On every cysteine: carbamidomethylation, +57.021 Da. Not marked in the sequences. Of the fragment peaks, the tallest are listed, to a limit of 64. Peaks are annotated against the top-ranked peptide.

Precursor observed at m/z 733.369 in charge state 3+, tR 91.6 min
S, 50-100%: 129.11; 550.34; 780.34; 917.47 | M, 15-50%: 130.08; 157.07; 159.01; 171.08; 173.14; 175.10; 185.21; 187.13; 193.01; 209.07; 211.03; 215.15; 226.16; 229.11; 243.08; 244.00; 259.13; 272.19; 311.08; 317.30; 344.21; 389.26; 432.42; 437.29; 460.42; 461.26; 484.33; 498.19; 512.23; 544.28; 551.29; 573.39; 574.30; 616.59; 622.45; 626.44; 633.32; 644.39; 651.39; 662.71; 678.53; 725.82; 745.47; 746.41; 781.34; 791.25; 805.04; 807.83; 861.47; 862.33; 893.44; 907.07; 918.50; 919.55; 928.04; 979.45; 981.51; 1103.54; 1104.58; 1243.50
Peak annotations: 175.10 y_1, 389.26 y_3, 460.42 y_4, 573.39 y_5, 644.39 y_6, 745.47 y_7, 917.47 y_9, 1103.54 y_11, 209.07 b_2, 437.29 b_4, 550.34 b_5, 651.39 b_6, 780.34 b_7, 893.44 b_8, 157.07 y_1-H2O, 259.13 y_2-NH3, 626.44 y_6-H2O, 633.32 b_6-H2O, 551.29 b_5 M+1, 574.30 y_5 M+1, 781.34 b_7 M+1, 918.50 y_9 M+1, 1104.58 y_11 M+1
Proposed peptide: HADLLTELSDGEGDTALALTR - very strong
PTMs: none | Chemical formula: C92H152N26O36 | Residues whose order the peaks leave open: H1-A2, D3-L4, S9-D10, G11-E12, G13-D14, L19-T20

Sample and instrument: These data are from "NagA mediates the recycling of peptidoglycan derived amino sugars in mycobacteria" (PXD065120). Origin (species): Mycolicibacterium smegmatis. Sample details: material: whole cells; medium: Middlebrook 7H9; time: mid-exponential phase (OD600 0.8); genotype: nagA deletion mutant. The protein sample was treated with trypsin for digestion. What were the spectra measured on? Orbitrap Fusion. MS2 resolution: low (0.5 m/z tolerance).